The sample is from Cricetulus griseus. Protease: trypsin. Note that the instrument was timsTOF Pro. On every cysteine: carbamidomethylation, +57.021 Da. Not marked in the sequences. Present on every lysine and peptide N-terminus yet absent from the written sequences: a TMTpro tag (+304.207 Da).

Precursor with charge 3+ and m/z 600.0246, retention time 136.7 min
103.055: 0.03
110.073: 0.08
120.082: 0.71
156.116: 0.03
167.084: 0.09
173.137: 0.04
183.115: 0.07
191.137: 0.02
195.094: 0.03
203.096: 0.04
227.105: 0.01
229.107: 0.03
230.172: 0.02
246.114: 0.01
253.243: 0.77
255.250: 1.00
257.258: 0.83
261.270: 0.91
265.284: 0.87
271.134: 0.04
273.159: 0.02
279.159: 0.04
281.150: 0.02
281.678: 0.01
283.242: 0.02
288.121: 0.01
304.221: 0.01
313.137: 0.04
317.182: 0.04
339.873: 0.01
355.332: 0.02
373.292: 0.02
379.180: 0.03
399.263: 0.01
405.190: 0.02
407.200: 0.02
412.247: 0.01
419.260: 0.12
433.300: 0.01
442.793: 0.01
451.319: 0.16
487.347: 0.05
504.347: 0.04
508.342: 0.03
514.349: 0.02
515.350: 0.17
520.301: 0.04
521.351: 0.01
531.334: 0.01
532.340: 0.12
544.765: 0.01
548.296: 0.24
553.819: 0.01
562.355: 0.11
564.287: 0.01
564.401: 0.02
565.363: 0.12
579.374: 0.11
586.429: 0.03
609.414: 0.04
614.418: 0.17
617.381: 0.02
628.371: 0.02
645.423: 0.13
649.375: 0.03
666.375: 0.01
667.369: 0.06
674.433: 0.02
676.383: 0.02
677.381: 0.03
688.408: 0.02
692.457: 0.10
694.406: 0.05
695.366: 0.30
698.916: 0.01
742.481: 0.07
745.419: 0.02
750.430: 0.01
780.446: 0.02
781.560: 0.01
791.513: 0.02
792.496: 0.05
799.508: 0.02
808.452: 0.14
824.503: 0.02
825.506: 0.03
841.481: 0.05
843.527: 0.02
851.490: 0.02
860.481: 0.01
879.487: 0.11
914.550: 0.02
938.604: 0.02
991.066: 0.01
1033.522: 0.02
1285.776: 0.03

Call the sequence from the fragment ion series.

Precursor at m/z 600.0246 and 3+, hence neutral mass 1797.052 Da.

y series, read from the C-terminus, beginning at water plus a proton (19.018):
y1 451.319: +432.301 = K(+304.21)
y2 579.374: +128.055 = Q
y3 692.457: +113.083 = L/I
From the final y ion to the whole peptide (MH+): 1105.60 = a stretch that the mass alone does not identify

Here is the b series, read from the N-terminus and starting from a proton (1.007):
b1 419.260: +418.253 = N with the terminal +304.21
b2 548.296: +129.036 = E
b3 695.366: +147.070 = F
b4 808.452: +113.086 = L/I
b5 879.487: +71.035 = A

Between the cleavages of b 879.487 and y 692.457, by the precursor mass: 227.12 = a gap that could be A + R, or L/I + N, or Q + V

These singly charged ions give only part of the sequence: NEFLA<gap 227.12>LQK. Read L as L or I.

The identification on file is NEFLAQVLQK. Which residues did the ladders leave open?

QV weighs 227.127, for the gap of 227.12.
Total: 1797.065 Da calculated, 1797.052 Da from the precursor.

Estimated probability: 99%
Ion assignments: 451.32 y1 | 579.37 y2 | 692.46 y3 | 419.26 b1 | 548.30 b2 | 695.37 b3 | 808.45 b4 | 879.49 b5 | 562.36 y2-NH3 | 281.68 y2-NH3++ | 617.38 y8-NH3++ | 520.30 a2 | 667.37 a3 | 851.49 a5 | 120.08 Imm-F